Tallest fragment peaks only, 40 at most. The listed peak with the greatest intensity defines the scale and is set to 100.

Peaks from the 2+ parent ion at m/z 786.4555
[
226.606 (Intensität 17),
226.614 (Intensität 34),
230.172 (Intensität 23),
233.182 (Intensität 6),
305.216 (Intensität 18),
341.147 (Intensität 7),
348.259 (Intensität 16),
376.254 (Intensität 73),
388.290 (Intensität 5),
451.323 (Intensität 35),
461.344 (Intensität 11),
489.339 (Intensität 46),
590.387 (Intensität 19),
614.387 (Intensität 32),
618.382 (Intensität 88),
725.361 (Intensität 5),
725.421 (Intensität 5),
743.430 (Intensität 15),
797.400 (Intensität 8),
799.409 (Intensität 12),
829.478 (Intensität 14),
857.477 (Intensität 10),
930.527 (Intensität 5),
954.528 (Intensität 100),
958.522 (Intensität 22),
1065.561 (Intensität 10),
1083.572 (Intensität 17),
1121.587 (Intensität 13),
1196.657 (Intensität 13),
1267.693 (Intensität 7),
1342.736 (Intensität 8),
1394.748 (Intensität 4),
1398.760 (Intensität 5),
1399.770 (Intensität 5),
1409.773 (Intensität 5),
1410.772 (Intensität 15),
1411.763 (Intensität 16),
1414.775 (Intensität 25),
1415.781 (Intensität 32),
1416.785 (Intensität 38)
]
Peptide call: (tmtpro)-AIEPNEYK(tmtpro) (confident)
Elemental formula: C59[13C]14H116N12[15N]4O21
Error: +7.1 ppm
Backbone bonds with an ion: 7 of 7
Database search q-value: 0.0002
Protein: Gamma-glutamylcyclotransferase (Ggct, Q9D7X8)
Protein's organism: Mus musculus
Stretches of unproven order: none
What each peak is: cleaved tag 305.216; internal EPN 341.147; a1 348.259; b1 376.254; y1 451.323; a2 461.344; b2 489.339; a3 590.387; y2 614.387; b3 618.382; y3-H2O 725.421; y3 743.430; b5 829.478; y4 857.477; a6 930.527; y5 954.528; b6 958.522; y6-H2O 1065.561; y6 1083.572; b7 1121.587; y7 1196.657

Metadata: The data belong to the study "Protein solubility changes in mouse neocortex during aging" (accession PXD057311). Source organism: Mus musculus. The sample: run type: fraction series; material: neocortex; fraction: basic pH fraction 64. Proteins were digested with trypsin. Spectra were recorded on Orbitrap Exploris 480 using HCD fragmentation.